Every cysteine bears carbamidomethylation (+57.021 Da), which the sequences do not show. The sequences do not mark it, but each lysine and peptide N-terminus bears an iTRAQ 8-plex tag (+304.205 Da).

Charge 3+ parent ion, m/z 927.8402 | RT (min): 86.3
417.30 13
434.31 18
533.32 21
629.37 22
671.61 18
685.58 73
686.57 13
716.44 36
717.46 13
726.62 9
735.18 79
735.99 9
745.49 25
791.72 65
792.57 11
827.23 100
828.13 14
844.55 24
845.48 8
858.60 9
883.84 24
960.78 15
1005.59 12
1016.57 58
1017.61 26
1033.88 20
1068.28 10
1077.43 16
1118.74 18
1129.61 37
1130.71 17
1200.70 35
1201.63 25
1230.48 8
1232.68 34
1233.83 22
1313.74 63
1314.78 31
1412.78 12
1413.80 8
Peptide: EVPDLFLNHVLALTAQSPDIER, probability 99%
Elemental formula: C118[13C]7H201N32[15N]O38
Monoisotopic mass: 2780.5015 Da
Precursor mass error: -1.0 ppm
Intensity explained: 92%
Bond coverage: 16 of 21
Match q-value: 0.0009
Observed mass: 2780.499 Da
Order not shown by the fragments: P3-D4, T14-A15, P18-D19, I20-R22
Peak assignments:
417.30  y3
629.37  y5
716.44  y6
844.55  y7
1016.57  y9
1129.61  y10
1200.70  y11
1313.74  y12
1412.78  y13
434.31  b1
533.32  b2
745.49  b4
858.60  b5
1005.59  b6
1118.74  b7
1232.68  b8
685.58  b9(2+)
735.18  b10(2+)
791.72  b11(2+)
827.23  b12(2+)
883.84  b13(2+)
1033.88  b16(2+)
1077.43  b17(2+)
960.78  b15-H2O(2+)
1068.28  b17-H2O(2+) or y19-NH3(2+)
717.46  y6 13C
845.48  y7 13C
1017.61  y9 13C
1130.71  y10 13C
1201.63  y11 13C
1233.83  b8 13C
1314.78  y12 13C
1413.80  y13 13C

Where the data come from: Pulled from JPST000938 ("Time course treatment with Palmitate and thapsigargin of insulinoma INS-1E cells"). The sample was taken from Rattus rattus. Sample details: material: INS-1E insulinoma cells; strain: INS-1E. Proteolytic enzyme: trypsin. Instrument used: LTQ Orbitrap Velos. Fragmentation used: CID. Fragment m/z values are accurate only to about 0.5.